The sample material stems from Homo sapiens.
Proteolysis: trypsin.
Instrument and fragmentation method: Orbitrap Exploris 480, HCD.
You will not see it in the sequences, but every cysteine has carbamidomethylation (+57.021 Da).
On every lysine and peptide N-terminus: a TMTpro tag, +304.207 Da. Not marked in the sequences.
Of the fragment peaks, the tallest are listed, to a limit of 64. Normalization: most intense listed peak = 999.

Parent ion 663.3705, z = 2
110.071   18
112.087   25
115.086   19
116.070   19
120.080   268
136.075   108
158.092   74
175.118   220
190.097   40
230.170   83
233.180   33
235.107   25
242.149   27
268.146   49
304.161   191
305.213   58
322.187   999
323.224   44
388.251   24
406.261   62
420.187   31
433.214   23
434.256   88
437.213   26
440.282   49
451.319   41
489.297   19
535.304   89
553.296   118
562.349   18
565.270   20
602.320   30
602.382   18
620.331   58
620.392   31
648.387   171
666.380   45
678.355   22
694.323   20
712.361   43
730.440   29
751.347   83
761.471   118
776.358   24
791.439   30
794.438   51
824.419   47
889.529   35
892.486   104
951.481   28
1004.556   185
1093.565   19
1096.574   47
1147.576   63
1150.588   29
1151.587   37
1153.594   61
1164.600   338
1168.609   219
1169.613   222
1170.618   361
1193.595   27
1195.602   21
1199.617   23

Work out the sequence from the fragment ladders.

Since the precursor at m/z 663.3705 has charge 2+, its neutral mass is 1324.726 Da.

The y series is read from the C-terminus and starts from water plus a proton (19.018):
y1 175.118: +156.100 = R
y2 322.187: +147.069 = F
y3 437.213: +115.026 = D
y4 565.270: +128.057 = Q
y5 678.355: +113.085 = L/I
y6 791.439: +113.084 = L/I
y7 892.486: +101.047 = T
Delta (MH+ - last y): 433.25 = E with the terminal +304.21

From the N-terminus, the b series, with one proton (1.007) as its origin:
b1 434.256: +433.249 = E with the terminal +304.21
b2 535.304: +101.048 = T
b3 648.387: +113.083 = L/I
b4 761.471: +113.084 = L/I
b5 889.529: +128.058 = Q
b6 1004.556: +115.027 = D
Final b -> MH+ less water: 303.17 = tentatively F + R, order unknown

The matching sequence is ETLLQDFR, which has a calculated mass of 1324.731 Da. These steps cannot tell L from I.

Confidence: 99%
Fragment matches: 322.187 (y2); 120.080 (imm F); 175.118 (y1); 1004.556 (b6); 648.387 (b3); 761.471 (b4); 892.486 (y7); 535.304 (b2); 434.256 (b1); 158.092 (y1-NH3); 406.261 (a1); 305.213 (intact tag); 889.529 (b5); 620.392 (a3); 420.187 (y3-NH3); 791.439 (y6); 242.149 (LQ internal); 437.213 (y3); 112.087 (imm R-NH3); 678.355 (y5); 565.270 (y4)